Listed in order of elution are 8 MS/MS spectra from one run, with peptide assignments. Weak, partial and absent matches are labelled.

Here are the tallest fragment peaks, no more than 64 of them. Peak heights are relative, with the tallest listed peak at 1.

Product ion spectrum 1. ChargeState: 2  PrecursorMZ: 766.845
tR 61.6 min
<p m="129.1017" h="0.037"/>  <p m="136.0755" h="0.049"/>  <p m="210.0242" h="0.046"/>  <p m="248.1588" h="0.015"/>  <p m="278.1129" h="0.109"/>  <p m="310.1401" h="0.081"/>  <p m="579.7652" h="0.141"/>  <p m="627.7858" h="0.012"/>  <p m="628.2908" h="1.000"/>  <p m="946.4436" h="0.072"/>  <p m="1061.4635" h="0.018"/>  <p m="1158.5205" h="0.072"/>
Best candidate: YNPPN[Deamidated]GGPADSDVTK [0.90]
Peak labels: y(1)-H2O 129.1017 | imm(Y) 136.0755 | y(2) 248.1588 | b(2) 278.1129 | int PPN[Deamidated] 310.1401 | y(12)++ 579.7652 | y(13)++ 628.2908 | y(10) 946.4436 | y(11) 1061.4635 | y(12) 1158.5205

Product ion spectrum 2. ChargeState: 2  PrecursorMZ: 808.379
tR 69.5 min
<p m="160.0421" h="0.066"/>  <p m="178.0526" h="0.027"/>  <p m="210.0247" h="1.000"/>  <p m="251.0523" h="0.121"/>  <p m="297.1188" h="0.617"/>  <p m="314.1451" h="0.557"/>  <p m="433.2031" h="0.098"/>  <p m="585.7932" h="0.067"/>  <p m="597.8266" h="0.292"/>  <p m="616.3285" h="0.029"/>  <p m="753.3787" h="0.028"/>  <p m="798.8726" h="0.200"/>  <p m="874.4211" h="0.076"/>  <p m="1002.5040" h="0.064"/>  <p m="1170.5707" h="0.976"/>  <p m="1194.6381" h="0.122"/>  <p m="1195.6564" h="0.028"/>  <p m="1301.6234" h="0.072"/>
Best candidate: QGQMPAQAEIQGNDK via the M+1 peak [0.75] / QGQMPAQAELQGNDK via the M+1 peak [0.15]
These differ only by I and L, which have the same mass.
Peak labels (first sequence): b(3)-NH3 297.1188 | b(3) 314.1451 | y(4) 433.2031 | y(11)++ 585.7932 | precursor-H2O++ 798.8726 | y(8) 874.4211 | y(9) 1002.5040 | y(11) 1170.5707 | y(12) 1301.6234

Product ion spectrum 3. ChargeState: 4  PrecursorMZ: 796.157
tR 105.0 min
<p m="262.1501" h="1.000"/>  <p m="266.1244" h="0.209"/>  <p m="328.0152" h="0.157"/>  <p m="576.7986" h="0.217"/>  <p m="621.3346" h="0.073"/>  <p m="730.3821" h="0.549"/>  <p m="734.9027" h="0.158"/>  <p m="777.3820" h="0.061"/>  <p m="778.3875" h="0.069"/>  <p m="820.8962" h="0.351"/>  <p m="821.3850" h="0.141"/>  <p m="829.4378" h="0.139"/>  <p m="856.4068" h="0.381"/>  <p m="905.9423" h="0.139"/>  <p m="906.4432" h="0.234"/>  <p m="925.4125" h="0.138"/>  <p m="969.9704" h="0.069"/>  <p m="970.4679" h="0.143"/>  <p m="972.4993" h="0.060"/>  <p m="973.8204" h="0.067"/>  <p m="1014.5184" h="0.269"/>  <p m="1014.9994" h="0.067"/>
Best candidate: HQLHAAGLADKVQVASAGTGDWHVGKAPDSR via the M+2 peak [0.90]
Peak labels: y(2) 262.1501 | b(2) 266.1244 | y(10)++ 576.7986 | b(12)++ 621.3346 | y(7) 730.3821 | b(14)++ 734.9027 | y(15)++ 777.3820 | y(16)++ 820.8962 | y(17)++ 856.4068 | y(18)++ 905.9423 | y(18)++ isotope 906.4432 | y(19)++ 969.9704 | y(19)++ isotope 970.4679 | b(10) 1014.5184

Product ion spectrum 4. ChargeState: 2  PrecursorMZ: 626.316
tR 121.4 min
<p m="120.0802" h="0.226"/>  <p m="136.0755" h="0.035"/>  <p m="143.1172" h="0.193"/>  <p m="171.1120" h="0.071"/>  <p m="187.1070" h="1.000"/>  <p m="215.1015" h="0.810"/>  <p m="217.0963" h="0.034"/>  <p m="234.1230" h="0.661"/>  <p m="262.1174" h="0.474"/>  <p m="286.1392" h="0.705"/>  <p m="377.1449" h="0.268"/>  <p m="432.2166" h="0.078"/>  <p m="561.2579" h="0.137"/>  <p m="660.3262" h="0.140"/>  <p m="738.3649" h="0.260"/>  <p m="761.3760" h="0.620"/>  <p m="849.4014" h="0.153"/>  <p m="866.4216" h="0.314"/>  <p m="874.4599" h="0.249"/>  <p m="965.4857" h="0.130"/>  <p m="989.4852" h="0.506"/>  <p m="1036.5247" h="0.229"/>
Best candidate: DVAVQSFVEEK via the M+1 peak [0.90]
Peak labels: imm(F) 120.0802 | int VA-CO 143.1172 | int VA 171.1120 | a(2) 187.1070 | b(2) 215.1015 | b(3) 286.1392 | y(6) 738.3649 | y(7)-NH3 849.4014 | y(7) 866.4216 | y(8) 965.4857 | y(9) 1036.5247

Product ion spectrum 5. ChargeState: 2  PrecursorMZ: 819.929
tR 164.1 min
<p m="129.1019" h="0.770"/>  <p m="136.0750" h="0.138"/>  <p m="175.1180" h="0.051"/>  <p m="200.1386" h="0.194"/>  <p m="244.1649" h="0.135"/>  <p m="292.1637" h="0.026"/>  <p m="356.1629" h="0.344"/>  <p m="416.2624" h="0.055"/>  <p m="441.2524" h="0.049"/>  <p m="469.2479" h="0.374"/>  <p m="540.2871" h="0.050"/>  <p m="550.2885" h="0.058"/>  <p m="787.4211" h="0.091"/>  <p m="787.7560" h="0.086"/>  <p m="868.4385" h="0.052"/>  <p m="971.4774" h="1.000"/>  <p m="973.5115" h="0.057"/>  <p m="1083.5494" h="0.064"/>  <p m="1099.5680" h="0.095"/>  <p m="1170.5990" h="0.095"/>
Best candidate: C[Pyro-carbamidomethyl]VLLAKPEDVDAVAR [0.40]
Peak labels: y(1) 175.1180 | int AK 200.1386 | b(3) 356.1629 | y(4) 416.2624 | a(4) 441.2524 | b(4) 469.2479 | b(5) 540.2871 | y(10)++ 550.2885 | y(9) 971.4774 | y(10) 1099.5680 | y(11) 1170.5990

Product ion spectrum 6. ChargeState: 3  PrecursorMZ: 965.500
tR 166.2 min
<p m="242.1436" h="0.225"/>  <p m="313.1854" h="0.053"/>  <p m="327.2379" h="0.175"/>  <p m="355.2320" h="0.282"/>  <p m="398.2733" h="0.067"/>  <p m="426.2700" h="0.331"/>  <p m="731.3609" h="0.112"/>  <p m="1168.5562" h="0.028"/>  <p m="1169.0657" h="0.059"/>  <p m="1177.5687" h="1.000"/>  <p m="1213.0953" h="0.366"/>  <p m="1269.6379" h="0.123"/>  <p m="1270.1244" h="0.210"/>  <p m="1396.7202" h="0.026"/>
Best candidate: IAGLLAPSQTTAGEADHGKDLATWAEIR via the M+2 peak [0.60]
Peak labels: a(4) 327.2379 | b(4) 355.2320 | y(22)-H2O++ 1168.5562 | y(22)-NH3++ 1169.0657 | y(22)++ 1177.5687 | y(23)++ 1213.0953 | y(24)++ 1269.6379 | y(12) 1396.7202

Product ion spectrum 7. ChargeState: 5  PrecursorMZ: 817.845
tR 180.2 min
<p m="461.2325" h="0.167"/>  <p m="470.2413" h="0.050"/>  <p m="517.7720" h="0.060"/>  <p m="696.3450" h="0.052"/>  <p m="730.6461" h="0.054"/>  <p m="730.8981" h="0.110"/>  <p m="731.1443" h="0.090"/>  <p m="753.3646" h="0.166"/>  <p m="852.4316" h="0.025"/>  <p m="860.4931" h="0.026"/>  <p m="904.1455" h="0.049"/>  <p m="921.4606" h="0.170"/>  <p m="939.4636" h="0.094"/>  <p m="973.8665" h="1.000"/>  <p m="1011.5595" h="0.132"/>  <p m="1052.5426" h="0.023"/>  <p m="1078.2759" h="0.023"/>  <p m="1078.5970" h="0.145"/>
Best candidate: HMVASGLGVSILPLSAVHSHHYAPGVIEVRPLTAPAPFR via the M+1 peak [0.60]
Peak labels: b(10)-H2O++ 461.2325 | b(10)++ 470.2413 | b(11)-H2O++ 517.7720 | b(7) 696.3450 | b(8) 753.3646 | b(9) 852.4316 | y(16)++ 860.4931 | b(10)-H2O 921.4606 | b(10) 939.4636 | y(27)+++ 973.8665 | y(28)+++ 1011.5595 | b(11) 1052.5426 | y(30)+++ 1078.2759

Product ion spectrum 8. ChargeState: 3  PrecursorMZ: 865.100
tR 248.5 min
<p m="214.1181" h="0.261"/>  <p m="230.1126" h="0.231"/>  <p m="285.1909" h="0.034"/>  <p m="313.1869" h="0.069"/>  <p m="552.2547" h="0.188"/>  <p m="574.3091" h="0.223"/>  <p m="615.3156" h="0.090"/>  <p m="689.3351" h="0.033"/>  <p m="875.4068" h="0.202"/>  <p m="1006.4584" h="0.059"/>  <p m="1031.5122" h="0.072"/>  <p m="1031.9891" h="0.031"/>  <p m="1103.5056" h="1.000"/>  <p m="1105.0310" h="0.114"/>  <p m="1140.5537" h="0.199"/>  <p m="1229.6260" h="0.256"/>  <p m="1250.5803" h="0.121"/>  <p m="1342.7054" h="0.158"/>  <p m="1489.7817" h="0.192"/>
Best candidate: AAAVAFGIREENIFPMWDWVGGR via the M+1 peak [0.99]
Peak labels: b(3) 214.1181 | a(4) 285.1909 | b(4) 313.1869 | y(9)++ 552.2547 | y(5) 574.3091 | b(12)++ 615.3156 | y(6) 689.3351 | y(7) 875.4068 | y(8) 1006.4584 | y(17)++ 1031.5122 | y(9) 1103.5056 | y(18)++ 1105.0310 | y(19)++ 1140.5537 | b(12) 1229.6260 | y(10) 1250.5803 | b(13) 1342.7054 | b(14) 1489.7817

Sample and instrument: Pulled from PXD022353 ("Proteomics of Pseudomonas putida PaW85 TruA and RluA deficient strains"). Biological source: Pseudomonas putida KT2440. Conditions of this sample: strain: PaW85 (KT2440 isogenic); material: whole cells; genotype: rluA deletion; medium: M9 glucose + casamino acids; time: mid-log phase. Protease used: trypsin. MS instrument: LTQ Orbitrap XL.